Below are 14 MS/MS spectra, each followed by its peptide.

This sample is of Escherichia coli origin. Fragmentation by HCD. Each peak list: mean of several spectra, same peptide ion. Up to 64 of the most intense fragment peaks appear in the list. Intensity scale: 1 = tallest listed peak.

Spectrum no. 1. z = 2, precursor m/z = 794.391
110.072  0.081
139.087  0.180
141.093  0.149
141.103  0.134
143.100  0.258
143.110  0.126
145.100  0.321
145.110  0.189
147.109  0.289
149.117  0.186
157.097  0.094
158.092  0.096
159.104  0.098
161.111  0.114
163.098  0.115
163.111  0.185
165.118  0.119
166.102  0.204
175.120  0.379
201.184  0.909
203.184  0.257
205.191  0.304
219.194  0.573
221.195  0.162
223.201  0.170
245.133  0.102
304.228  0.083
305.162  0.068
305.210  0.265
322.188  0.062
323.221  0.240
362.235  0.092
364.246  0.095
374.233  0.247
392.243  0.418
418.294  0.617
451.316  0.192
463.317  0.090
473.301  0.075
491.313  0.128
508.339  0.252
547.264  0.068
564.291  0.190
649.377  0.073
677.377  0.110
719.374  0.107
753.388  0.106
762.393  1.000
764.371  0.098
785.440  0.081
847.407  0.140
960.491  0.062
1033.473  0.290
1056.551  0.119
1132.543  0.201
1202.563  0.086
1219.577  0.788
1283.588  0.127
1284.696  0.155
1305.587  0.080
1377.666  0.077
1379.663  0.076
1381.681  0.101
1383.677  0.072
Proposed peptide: [+304.2054]-SVGEM[+15.9949]AENQFR
Assignment confidence: 90%
Modified residues: an iTRAQ 8-plex tag on the N-terminus and oxidation on M5; Molecular formula: C59[13C]7H106N19[15N]O23S; Theoretical neutral mass: 1586.7666 Da; Species: Escherichia coli
Fragment annotation: 158.092 = y1-NH3 | 175.120 = y1 | 305.162 = y2-NH3 | 305.210 = tag ion | 322.188 = y2 | 364.246 = a1 | 392.243 = b1 | 463.317 = a2 | 473.301 = b2-H2O | 491.313 = b2 | 547.264 = y4-NH3 | 564.291 = y4 | 649.377 = a4 | 677.377 = b4 | 762.393 = precursor-CH4SO 2+ | 764.371 = y6 | 847.407 = y7-CH4SO | 960.491 = b7-CH4SO | 1033.473 = y9-CH4SO | 1132.543 = y10-CH4SO

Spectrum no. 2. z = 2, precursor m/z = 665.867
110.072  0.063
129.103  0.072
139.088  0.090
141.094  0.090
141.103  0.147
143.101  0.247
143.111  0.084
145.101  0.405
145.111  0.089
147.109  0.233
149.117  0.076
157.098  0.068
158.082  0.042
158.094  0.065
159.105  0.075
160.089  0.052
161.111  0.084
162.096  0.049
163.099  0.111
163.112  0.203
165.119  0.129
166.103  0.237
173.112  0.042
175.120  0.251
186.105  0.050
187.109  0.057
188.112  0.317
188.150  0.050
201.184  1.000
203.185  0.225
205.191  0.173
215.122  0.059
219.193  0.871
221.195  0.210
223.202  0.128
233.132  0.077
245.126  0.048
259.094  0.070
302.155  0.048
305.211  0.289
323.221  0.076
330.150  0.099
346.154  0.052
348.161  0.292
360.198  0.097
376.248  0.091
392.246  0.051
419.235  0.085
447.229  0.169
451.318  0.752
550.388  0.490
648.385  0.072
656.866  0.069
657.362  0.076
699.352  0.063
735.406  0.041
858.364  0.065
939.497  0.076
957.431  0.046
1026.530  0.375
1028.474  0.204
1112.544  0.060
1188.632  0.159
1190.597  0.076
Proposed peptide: [+304.2054]-SGFSSISVSR
Assignment confidence: 90%
Modified residues: an iTRAQ 8-plex tag on the N-terminus; Molecular formula: C50[13C]7H95N16[15N]O19; Theoretical neutral mass: 1329.7195 Da
Fragment annotation: 158.094 = y1-NH3 | 175.120 = y1 | 245.126 = y2-NH3 | 305.211 = tag ion | 392.246 = b1 | 656.866 = precursor-H2O 2+ | 657.362 = precursor-NH3 2+ | 735.406 = y7 | 939.497 = y9

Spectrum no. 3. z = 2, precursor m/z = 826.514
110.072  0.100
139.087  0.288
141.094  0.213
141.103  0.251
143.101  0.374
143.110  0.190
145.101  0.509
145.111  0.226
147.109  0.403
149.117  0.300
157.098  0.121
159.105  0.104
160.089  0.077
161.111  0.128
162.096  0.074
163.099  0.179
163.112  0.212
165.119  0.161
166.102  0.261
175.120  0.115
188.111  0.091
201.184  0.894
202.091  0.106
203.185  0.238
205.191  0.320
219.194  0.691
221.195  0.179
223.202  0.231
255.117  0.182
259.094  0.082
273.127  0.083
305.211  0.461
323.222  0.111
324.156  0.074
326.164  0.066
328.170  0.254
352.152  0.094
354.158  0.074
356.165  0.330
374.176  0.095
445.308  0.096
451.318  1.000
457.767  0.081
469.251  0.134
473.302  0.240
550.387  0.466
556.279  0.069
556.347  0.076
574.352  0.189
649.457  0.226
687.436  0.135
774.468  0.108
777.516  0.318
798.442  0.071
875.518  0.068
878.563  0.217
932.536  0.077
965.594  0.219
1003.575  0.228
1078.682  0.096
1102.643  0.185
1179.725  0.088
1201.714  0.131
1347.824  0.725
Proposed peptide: [+304.2054]-PATLSTGAVVK[+304.2054]
Assignment confidence: 99%
Modified residues: an iTRAQ 8-plex tag on the N-terminus and an iTRAQ 8-plex tag on K11; Molecular formula: C60[13C]14H130N18[15N]2O21; Theoretical neutral mass: 1651.0130 Da; Species: Escherichia coli
Fragment annotation: 305.211 = tag ion | 445.308 = a2 | 451.318 = y1 | 473.302 = b2 | 550.387 = y2 | 574.352 = b3 | 649.457 = y3 | 687.436 = b4 | 774.468 = b5 | 777.516 = y5 | 875.518 = b6 | 878.563 = y6 | 932.536 = b7 | 965.594 = y7 | 1003.575 = b8 | 1078.682 = y8 | 1102.643 = b9 | 1179.725 = y9 | 1201.714 = b10

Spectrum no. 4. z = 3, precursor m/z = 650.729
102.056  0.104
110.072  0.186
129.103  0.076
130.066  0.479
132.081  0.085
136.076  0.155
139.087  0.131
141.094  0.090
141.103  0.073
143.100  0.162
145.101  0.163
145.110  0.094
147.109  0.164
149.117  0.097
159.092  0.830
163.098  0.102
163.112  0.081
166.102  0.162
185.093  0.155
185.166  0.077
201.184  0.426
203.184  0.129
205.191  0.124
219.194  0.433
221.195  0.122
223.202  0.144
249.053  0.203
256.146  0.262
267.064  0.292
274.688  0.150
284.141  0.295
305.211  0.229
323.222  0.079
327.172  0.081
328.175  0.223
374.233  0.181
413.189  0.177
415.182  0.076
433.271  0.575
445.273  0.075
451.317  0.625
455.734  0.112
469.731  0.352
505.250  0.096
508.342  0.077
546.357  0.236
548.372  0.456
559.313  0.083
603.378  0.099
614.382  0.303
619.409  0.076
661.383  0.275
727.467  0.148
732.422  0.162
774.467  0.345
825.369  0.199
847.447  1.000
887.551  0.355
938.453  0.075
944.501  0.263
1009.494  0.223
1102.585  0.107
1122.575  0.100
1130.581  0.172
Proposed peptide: [+304.2054]-QLDLLITTEAPK[+304.2054]
Assignment confidence: 99%
Modified residues: an iTRAQ 8-plex tag on the N-terminus and an iTRAQ 8-plex tag on K12; Molecular formula: C74[13C]14H152N20[15N]2O26; Theoretical neutral mass: 1949.1659 Da; Species: Escherichia coli
Fragment annotation: 102.056 = imm E | 274.688 = y2 2+ | 305.211 = tag ion | 433.271 = b1 | 451.317 = y1 | 546.357 = b2 | 548.372 = y2 | 619.409 = y3 | 661.383 = b3 | 774.467 = b4 | 887.551 = b5

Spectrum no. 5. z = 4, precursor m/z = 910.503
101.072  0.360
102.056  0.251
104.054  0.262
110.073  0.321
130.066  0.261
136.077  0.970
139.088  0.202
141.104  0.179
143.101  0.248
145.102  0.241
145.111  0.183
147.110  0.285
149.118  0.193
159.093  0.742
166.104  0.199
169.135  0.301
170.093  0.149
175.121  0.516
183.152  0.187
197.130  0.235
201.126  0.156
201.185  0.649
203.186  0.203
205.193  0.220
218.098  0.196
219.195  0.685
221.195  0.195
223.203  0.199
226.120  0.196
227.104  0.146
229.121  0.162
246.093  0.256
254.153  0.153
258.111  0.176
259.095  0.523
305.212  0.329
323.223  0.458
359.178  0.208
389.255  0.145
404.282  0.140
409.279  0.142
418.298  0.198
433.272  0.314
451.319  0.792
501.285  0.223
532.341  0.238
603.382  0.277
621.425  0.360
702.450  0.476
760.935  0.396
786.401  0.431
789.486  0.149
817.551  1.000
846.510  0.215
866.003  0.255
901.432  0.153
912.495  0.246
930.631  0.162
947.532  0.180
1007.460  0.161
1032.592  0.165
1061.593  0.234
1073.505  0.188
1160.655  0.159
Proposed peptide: [+304.2054]-QVAVSGWQENSGVSLEQLVETYLPVGLK[+304.2054]
Assignment confidence: 90%
Modified residues: an iTRAQ 8-plex tag on the N-terminus and an iTRAQ 8-plex tag on K28; Molecular formula: C150[13C]14H264N40[15N]2O50; Theoretical neutral mass: 3637.9817 Da; Species: Escherichia coli
Fragment annotation: 101.072 = imm Q | 102.056 = imm E | 136.077 = imm Y | 159.093 = imm W | 254.153 = int(PVG) | 305.212 = tag ion | 409.279 = y5 2+ | 433.272 = b1 | 451.319 = y1 | 532.341 = b2 | 603.382 = b3 | 621.425 = y3 | 702.450 = b4 | 789.486 = b5 | 817.551 = y5 | 846.510 = b6 | 930.631 = y6 | 1032.592 = b7 | 1160.655 = b8

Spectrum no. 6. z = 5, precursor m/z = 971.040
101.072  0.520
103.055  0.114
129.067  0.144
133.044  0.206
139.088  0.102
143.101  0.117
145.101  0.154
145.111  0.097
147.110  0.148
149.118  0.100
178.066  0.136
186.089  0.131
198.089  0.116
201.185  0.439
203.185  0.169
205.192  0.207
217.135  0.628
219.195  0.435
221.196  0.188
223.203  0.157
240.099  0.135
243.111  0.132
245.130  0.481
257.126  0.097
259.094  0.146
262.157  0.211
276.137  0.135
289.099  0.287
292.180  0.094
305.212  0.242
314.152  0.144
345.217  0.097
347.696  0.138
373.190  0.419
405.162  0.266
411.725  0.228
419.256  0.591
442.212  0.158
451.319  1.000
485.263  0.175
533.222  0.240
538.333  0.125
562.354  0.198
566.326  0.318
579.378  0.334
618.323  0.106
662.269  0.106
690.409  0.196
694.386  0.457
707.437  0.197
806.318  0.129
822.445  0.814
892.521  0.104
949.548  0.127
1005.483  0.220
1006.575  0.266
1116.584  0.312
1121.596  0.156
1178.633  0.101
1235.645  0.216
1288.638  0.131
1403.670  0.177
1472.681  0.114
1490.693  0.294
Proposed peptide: [+304.2054]-NFQQFFGDDSPFC[+57.0215]QEGSPFQSSPFC[+57.0215]QGGQGGN[+0.9840]GGGQQQK[+304.2054]
Assignment confidence: 90%
Modified residues: an iTRAQ 8-plex tag on the N-terminus, carbamidomethylation on C13, carbamidomethylation on C25, deamidation on N32 and an iTRAQ 8-plex tag on K39; Molecular formula: C195[13C]14H300N58[15N]2O70S2; Theoretical neutral mass: 4850.1612 Da; Species: Escherichia coli
Fragment annotation: 101.072 = imm Q | 133.044 = imm C(cam) | 186.089 = int(QG) | 217.135 = int(PF-CO) | 243.111 = int(QGG) | 245.130 = int(PF) | 257.126 = int(QQ) | 276.137 = int(FQ) | 289.099 = int(C[+57.0215]Q) | 305.212 = tag ion | 314.152 = int(GQQ) | 373.190 = int(PFQ) | 405.162 = int(PFC[+57.0215]) | 419.256 = b1 | 442.212 = int(GQQQ) | 451.319 = y1 | 533.222 = int(PFC[+57.0215]Q) | 538.333 = a2 | 562.354 = y2-NH3 | 566.326 = b2 | 579.378 = y2 | 618.323 = y10 2+ | 662.269 = int(PFC[+57.0215]QE) | 690.409 = y3-NH3 | 694.386 = b3 | 707.437 = y3 | 822.445 = b4 | 892.521 = y5 | 949.548 = y6 | 1005.483 = y17 2+ | 1006.575 = y7 | 1116.584 = b6 | 1121.596 = y8 | 1178.633 = y9 | 1235.645 = y10 | 1288.638 = b8 | 1403.670 = b9 | 1472.681 = b10-H2O | 1490.693 = b10

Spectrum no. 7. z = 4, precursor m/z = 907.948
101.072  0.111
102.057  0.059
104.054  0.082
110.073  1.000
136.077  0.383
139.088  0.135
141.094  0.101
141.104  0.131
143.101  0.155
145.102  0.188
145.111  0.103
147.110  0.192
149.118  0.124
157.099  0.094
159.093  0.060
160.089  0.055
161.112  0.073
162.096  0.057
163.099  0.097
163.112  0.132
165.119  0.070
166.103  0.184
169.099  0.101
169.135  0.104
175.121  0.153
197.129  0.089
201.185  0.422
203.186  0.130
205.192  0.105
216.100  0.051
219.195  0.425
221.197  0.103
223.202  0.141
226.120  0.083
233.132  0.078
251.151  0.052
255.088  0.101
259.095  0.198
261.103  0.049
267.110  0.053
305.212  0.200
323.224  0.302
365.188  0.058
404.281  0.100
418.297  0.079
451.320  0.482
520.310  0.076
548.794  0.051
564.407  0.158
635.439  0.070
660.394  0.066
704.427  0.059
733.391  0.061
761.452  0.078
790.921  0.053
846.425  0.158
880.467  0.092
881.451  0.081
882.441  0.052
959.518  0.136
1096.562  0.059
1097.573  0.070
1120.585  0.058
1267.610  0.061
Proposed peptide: [+304.2054]-TNLAGLMDGYFHHEASIEGGQHLNVNVMNR
Assignment confidence: 90%
Modified residues: an iTRAQ 8-plex tag on the N-terminus; Molecular formula: C149[13C]7H242N47[15N]O48S2; Theoretical neutral mass: 3627.7618 Da; Species: Escherichia coli
Fragment annotation: 101.072 = imm Q | 102.057 = imm E | 104.054 = imm M | 110.073 = imm H | 136.077 = imm Y | 175.121 = y1 | 305.212 = tag ion | 520.310 = b2 | 548.794 = y9 2+ | 704.427 = b4 | 761.452 = b5 | 790.921 = y14 2+ | 846.425 = y7 | 881.451 = b13 2+ | 959.518 = y8 | 1096.562 = y9 | 1097.573 = y9 isotope | 1120.585 = b8

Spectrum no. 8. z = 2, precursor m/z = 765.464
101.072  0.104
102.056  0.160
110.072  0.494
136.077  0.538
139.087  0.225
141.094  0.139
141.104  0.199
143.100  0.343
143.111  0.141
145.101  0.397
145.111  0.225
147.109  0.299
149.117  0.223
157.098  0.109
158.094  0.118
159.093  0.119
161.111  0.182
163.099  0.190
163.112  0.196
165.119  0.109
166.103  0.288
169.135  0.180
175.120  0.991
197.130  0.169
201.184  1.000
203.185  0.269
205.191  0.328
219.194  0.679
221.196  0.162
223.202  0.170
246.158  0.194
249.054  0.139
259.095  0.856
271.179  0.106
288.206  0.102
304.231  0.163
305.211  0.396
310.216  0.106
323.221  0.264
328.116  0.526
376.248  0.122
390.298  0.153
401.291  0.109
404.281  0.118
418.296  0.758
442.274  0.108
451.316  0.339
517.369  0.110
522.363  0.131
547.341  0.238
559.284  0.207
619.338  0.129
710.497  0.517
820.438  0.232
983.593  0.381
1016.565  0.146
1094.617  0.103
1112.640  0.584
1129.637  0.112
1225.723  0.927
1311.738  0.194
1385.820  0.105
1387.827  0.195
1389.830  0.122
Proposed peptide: [+304.2054]-LEGSEPVILLR
Assignment confidence: 99%
Modified residues: an iTRAQ 8-plex tag on the N-terminus; Molecular formula: C62[13C]7H120N17[15N]O20; Theoretical neutral mass: 1528.9131 Da; Species: Escherichia coli
Fragment annotation: 102.056 = imm E | 158.094 = y1-NH3 | 175.120 = y1 | 271.179 = y2-NH3 | 288.206 = y2 | 305.211 = tag ion | 310.216 = int(PVI) | 390.298 = a1 | 401.291 = y3 | 418.296 = b1 | 547.341 = b2 | 710.497 = y6 | 820.438 = b5 | 983.593 = y9 | 1016.565 = b7 | 1094.617 = y10-H2O | 1112.640 = y10 | 1129.637 = b8

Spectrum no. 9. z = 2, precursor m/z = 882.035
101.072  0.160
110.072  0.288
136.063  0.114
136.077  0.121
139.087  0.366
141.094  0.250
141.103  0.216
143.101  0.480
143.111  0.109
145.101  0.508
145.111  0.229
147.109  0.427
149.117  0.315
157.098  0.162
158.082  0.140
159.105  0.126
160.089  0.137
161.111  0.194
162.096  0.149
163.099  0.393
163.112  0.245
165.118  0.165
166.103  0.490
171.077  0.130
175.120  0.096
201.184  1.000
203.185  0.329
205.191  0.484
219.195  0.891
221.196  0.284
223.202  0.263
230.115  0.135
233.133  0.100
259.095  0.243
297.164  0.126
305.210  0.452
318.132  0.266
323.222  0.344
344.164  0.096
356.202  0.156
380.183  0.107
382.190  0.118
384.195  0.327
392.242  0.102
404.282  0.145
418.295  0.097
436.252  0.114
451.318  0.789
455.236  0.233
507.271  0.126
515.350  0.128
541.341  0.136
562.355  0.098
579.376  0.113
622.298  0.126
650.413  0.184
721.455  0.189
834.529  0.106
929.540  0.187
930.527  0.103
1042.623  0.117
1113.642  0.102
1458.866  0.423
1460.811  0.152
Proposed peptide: [+304.2054]-PLSAQQLAAQK[+304.2054]
Assignment confidence: 90%
Modified residues: an iTRAQ 8-plex tag on the N-terminus and an iTRAQ 8-plex tag on K11; Molecular formula: C64[13C]14H135N21[15N]2O22; Theoretical neutral mass: 1762.0562 Da; Species: Escherichia coli
Fragment annotation: 101.072 = imm Q | 305.210 = tag ion | 451.318 = y1 | 515.350 = b2 | 562.355 = y2-NH3 | 579.376 = y2 | 650.413 = y3 | 721.455 = y4 | 834.529 = y5 | 929.540 = b6 | 930.527 = b6 isotope | 1042.623 = b7 | 1113.642 = b8

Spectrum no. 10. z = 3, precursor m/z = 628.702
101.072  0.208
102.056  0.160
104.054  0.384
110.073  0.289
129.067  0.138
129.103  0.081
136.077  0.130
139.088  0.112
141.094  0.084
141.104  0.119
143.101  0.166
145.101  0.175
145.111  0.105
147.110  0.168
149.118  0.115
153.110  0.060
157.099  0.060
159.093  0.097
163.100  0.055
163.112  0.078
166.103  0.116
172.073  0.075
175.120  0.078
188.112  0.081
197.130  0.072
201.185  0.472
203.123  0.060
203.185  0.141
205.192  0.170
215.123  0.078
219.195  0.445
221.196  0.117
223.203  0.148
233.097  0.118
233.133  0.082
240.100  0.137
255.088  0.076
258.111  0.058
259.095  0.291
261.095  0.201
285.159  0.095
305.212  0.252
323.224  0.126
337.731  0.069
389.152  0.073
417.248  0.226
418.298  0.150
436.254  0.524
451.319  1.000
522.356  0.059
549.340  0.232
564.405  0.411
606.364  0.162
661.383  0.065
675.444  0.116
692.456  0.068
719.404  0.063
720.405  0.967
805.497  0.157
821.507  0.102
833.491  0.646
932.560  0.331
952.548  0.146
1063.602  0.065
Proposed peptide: [+304.2054]-MIGNLVMEQLK[+304.2054]
Assignment confidence: 99%
Modified residues: an iTRAQ 8-plex tag on the N-terminus and an iTRAQ 8-plex tag on K11; Molecular formula: C69[13C]14H146N20[15N]2O22S2; Theoretical neutral mass: 1883.0834 Da; Species: Escherichia coli
Fragment annotation: 101.072 = imm Q | 102.056 = imm E | 104.054 = imm M | 172.073 = int(GN) | 233.097 = int(ME-CO) | 240.100 = int(EQ-H2O) | 258.111 = int(EQ) | 261.095 = int(ME) | 285.159 = int(IGN) | 305.212 = tag ion | 389.152 = int(MEQ) | 436.254 = b1 | 451.319 = y1 | 549.340 = b2 | 564.405 = y2 | 606.364 = b3 | 675.444 = y3-NH3 | 720.405 = b4 | 805.497 = a5 | 821.507 = y4 | 833.491 = b5 | 932.560 = b6 | 952.548 = y5 | 1063.602 = b7

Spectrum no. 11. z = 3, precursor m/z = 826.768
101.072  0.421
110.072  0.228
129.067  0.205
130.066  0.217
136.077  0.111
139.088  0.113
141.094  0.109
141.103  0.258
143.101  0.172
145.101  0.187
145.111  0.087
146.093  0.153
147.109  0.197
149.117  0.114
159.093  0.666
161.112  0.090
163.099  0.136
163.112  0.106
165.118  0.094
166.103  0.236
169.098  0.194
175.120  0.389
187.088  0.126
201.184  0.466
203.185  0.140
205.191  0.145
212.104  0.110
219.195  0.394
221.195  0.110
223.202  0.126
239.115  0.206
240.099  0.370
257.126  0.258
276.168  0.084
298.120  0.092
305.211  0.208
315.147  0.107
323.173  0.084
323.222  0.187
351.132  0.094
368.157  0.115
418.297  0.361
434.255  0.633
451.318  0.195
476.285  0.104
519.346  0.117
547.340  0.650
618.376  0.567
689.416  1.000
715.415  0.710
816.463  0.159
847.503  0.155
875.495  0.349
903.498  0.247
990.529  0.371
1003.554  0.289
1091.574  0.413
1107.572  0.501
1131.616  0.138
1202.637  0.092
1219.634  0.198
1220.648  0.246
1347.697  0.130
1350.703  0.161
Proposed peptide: [+304.2054]-LEAAWQQQQTSSTPAATVTR
Assignment confidence: 99%
Modified residues: an iTRAQ 8-plex tag on the N-terminus; Molecular formula: C99[13C]7H172N31[15N]O36; Theoretical neutral mass: 2477.2817 Da; Species: Escherichia coli
Fragment annotation: 101.072 = imm Q | 141.103 = int(PA-CO) | 159.093 = imm W | 169.098 = int(PA) | 175.120 = y1 | 257.126 = int(QQ) | 276.168 = y2 | 305.211 = tag ion | 315.147 = int(WQ) | 418.297 = b1 | 476.285 = y4 | 519.346 = a2 | 547.340 = b2 | 618.376 = b3 | 689.416 = b4 | 715.415 = y7 | 816.463 = y8 | 847.503 = a5 | 875.495 = b5 | 903.498 = y9 | 990.529 = y10 | 1003.554 = b6 | 1091.574 = y11 | 1131.616 = b7 | 1219.634 = y12 | 1220.648 = y12 isotope | 1347.697 = y13

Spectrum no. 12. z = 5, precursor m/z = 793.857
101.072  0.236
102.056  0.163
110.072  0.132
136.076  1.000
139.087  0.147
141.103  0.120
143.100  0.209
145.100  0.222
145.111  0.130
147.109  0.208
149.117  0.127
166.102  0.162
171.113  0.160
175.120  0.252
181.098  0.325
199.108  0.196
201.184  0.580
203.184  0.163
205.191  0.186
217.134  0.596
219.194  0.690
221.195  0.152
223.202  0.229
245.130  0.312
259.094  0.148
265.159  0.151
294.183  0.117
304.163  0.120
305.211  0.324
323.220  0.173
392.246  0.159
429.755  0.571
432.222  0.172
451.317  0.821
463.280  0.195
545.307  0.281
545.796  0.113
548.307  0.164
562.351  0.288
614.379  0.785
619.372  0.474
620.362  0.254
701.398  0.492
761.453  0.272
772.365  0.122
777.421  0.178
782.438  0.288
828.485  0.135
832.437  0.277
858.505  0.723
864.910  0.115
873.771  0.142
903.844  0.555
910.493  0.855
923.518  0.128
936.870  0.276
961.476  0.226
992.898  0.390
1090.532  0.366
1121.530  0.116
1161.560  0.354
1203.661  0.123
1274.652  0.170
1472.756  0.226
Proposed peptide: [+304.2054]-SIDEQEDK[+304.2054]PLK[+304.2054]VEGIDVVSLPFYK[+304.2054]
Assignment confidence: 90%
Modified residues: an iTRAQ 8-plex tag on the N-terminus, an iTRAQ 8-plex tag on K8, an iTRAQ 8-plex tag on K11 and an iTRAQ 8-plex tag on K24; Molecular formula: C153[13C]28H294N40[15N]4O53; Theoretical neutral mass: 3964.2484 Da; Species: Escherichia coli
Fragment annotation: 101.072 = imm Q | 102.056 = imm E | 136.076 = imm Y | 305.211 = tag ion | 392.246 = b1 | 429.755 = y4 2+ | 451.317 = y1 | 614.379 = y2 | 620.362 = b3 | 761.453 = y3 | 777.421 = b8 2+ | 858.505 = y4 | 903.844 = b16 3+ | 936.870 = b17 3+ | 1121.530 = b7

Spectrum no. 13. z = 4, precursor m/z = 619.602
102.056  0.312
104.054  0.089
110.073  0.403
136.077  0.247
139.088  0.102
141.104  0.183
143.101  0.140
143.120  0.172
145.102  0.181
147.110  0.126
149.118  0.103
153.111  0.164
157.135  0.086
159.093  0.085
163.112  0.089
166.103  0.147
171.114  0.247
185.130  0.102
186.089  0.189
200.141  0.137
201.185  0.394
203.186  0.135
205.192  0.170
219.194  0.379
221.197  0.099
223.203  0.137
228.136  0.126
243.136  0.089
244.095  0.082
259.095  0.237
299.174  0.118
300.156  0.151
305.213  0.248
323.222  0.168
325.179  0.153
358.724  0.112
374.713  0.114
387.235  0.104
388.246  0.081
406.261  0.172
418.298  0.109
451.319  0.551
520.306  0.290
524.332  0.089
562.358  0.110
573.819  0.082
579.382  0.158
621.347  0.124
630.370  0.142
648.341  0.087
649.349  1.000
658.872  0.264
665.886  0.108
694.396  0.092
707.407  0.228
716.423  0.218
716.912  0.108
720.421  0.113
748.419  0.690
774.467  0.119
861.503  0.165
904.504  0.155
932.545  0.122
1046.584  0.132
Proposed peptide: [+304.2054]-TNEVLANIGLELMGHQK[+304.2054]
Assignment confidence: 99%
Modified residues: an iTRAQ 8-plex tag on the N-terminus and an iTRAQ 8-plex tag on K17; Molecular formula: C94[13C]14H183N29[15N]2O32S; Theoretical neutral mass: 2474.3777 Da; Species: Escherichia coli
Fragment annotation: 102.056 = imm E | 104.054 = imm M | 110.073 = imm H | 143.120 = int(IG-CO) | 157.135 = int(LA-CO) | 171.114 = int(IG) | 185.130 = int(LA) | 186.089 = int(AN) | 200.141 = int(NI-CO) | 228.136 = int(NI) | 243.136 = int(LE) | 244.095 = int(NE) | 299.174 = int(LAN) | 300.156 = int(GLE) | 305.213 = tag ion | 358.724 = y3 2+ | 387.235 = y4 2+ | 406.261 = b1 | 451.319 = y1 | 520.306 = b2 | 562.358 = y2-NH3 | 573.819 = y7 2+ | 579.382 = y2 | 649.349 = b3 | 658.872 = y9 2+ | 720.421 = a4 | 748.419 = b4 | 861.503 = b5 | 904.504 = y5 | 932.545 = b6 | 1046.584 = b7

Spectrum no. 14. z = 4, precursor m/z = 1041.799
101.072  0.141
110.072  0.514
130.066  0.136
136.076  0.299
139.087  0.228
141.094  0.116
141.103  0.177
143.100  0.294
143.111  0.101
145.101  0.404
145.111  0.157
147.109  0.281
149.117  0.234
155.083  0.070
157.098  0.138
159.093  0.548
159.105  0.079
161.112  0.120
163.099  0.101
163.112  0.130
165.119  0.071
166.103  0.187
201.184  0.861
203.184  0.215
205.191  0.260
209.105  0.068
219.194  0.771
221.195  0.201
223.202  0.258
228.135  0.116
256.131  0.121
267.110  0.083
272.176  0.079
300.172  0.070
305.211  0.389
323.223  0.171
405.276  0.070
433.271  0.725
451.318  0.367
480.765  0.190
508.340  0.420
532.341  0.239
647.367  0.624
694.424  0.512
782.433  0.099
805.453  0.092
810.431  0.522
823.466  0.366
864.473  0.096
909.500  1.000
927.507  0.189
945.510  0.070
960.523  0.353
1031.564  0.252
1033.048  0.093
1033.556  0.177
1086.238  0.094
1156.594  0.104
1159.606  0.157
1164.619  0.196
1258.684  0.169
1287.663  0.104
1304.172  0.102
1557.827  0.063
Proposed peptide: [+304.2054]-QVDYVPGTPC[+57.0215]K[+304.2054]PDQQN[+0.9840]GIWIVQAHEWGK[+304.2054]
Assignment confidence: 99%
Modified residues: an iTRAQ 8-plex tag on the N-terminus, carbamidomethylation on C10, an iTRAQ 8-plex tag on K11, deamidation on N16 and an iTRAQ 8-plex tag on K28; Molecular formula: C167[13C]21H287N48[15N]3O53S; Theoretical neutral mass: 4163.1667 Da; Species: Escherichia coli
Fragment annotation: 101.072 = imm Q | 110.072 = imm H | 136.076 = imm Y | 155.083 = int(PG) | 159.093 = imm W | 209.105 = int(AH) | 228.135 = int(VQ) | 256.131 = int(PGT) | 267.110 = int(HE) | 272.176 = int(IW-CO) | 300.172 = int(IW) | 305.211 = tag ion | 405.276 = a1 | 433.271 = b1 | 451.318 = y1 | 480.765 = y5 2+ | 508.340 = y2 | 532.341 = b2 | 647.367 = b3 | 694.424 = y3 | 782.433 = a4 | 805.453 = y4-H2O | 810.431 = b4 | 823.466 = y4 | 864.473 = y12 2+ | 909.500 = b5 | 927.507 = b11 2+ | 945.510 = int(PGTPC[+57.0215]K[+304.2054]) | 960.523 = y5 | 1031.564 = y6 | 1033.556 = b13 2+ | 1159.606 = y7 | 1164.619 = b8 | 1258.684 = y8 | 1304.172 = b18 2+